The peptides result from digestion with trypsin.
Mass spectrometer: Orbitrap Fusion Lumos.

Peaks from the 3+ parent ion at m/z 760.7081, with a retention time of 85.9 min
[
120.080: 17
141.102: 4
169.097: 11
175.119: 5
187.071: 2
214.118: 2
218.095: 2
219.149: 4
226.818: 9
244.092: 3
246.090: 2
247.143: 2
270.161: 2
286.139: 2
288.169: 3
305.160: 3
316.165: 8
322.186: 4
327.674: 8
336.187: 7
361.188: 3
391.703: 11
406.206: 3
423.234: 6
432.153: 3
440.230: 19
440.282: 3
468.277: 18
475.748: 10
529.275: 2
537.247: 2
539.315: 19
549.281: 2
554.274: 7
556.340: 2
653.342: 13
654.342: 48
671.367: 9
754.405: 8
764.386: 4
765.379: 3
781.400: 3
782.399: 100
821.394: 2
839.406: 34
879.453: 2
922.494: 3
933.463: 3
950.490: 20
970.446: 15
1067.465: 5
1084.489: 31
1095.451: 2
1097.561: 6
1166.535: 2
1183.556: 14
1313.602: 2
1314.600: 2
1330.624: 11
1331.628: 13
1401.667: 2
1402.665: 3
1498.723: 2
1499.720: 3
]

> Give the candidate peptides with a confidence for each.
[TMTpro]-YADQPAFVNMGEVMTFR
Match probability: 0.99

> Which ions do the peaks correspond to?
y1 175.119; y2 322.186; y3 423.234; y4 554.274; y5 653.342; y7 839.406; y8 970.446; y9 1084.489; y10 1183.556; y11 1330.624; y12 1401.667; b1 468.277; b2 539.315; b3 654.342; b4 782.399; b5 879.453; b6 950.490; b7 1097.561; b11 1498.723; y2-NH3 305.160; y3-NH3 406.206; y4-NH3 537.247; y7-H2O 821.394; y9-NH3 1067.465; y10-NH3 1166.535; y11-NH3 1313.602; b4-H2O 764.386; b4-NH3 765.379; b6-NH3 933.463; a1 440.282; a4 754.405; a6 922.494; int PA-CO 141.102; int PA 169.097; int AD 187.071; int VN 214.118; int NM-CO 218.095; int FV-CO 219.149; int DQ 244.092; int NM 246.090; int FV 247.143; int GEV 286.139; int PAF 316.165; int FVN 361.188; int NMGE 432.153; int PAFVN 529.275; imm. F 120.080; y11-NH3 M+1 1314.600; y11 M+1 1331.628; y12 M+1 1402.665; b11 M+1 1499.720

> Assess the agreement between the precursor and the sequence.
The error is -0.6 ppm relative to the theoretical m/z of 760.7086.

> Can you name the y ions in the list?
y1, y2, y3, y4, y5, y7, y8, y9, y10, y11 and y12.

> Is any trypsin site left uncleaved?
No missed cleavages.

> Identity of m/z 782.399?
Peak at m/z 782.399, assigned b4: the first 4 residues (YADQ), charge 1+.